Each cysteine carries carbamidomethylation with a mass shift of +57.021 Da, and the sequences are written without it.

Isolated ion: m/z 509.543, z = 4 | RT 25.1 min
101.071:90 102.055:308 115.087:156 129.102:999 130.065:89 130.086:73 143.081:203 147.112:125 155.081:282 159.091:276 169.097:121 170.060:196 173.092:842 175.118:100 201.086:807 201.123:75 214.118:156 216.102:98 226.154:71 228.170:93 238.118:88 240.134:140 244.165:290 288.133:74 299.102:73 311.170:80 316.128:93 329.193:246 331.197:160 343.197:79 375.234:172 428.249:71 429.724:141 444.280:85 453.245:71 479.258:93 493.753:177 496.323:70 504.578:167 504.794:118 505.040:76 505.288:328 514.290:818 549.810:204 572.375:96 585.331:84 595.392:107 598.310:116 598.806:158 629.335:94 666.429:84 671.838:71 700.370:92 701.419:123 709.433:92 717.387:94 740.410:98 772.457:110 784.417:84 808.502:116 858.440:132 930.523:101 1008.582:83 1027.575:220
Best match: AEVKKPAAAAAPGTAEKLSPK
Confidence: very strong
Elemental formula: C90H155N25O28 | Theoretical neutral mass: 2034.1473 Da | Bonds covered: 14 of 20 | Source protein: Serpin H1 (SERPINH1, P50454) | Location: 19-39 | Species: Homo sapiens
Peak labels: 102.06 (imm E), 115.09 (internal AA-CO), 129.10 (y1-H2O), 130.09 (y1-NH3), 143.08 (internal AA), 147.11 (y1), 155.08 (internal PG), 169.10 (internal PA), 173.09 (a2), 201.09 (b2), 201.12 (internal LS), 214.12 (internal AAA), 226.15 (y2-H2O), 228.17 (internal VK), 240.13 (internal PAA), 244.17 (y2), 311.17 (internal PAAA), 331.20 (y3), 343.20 (y10³⁺), 428.25 (b4), 444.28 (y4), 453.25 (internal PAAAAA), 504.79 (b11²⁺), 505.04 (precursor-H2O⁴⁺), 505.29 (precursor-NH3⁴⁺), 514.29 (y10²⁺), 549.81 (y11²⁺), 572.38 (y5), 585.33 (y12²⁺), 701.42 (y6), 740.41 (y16²⁺), 772.46 (y7), 930.52 (y9), 1008.58 (b11), 1027.58 (y10)

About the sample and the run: The specimen is from Homo sapiens. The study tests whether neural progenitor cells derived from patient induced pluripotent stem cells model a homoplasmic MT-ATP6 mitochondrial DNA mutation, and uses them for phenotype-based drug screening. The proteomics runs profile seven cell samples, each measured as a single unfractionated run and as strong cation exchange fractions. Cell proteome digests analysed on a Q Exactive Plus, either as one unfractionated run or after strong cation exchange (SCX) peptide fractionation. The sample: method: strong cation exchange fractionation; extract: strong cation exchange peptide fraction; fraction: SCX fraction 5. Fragmented by HCD.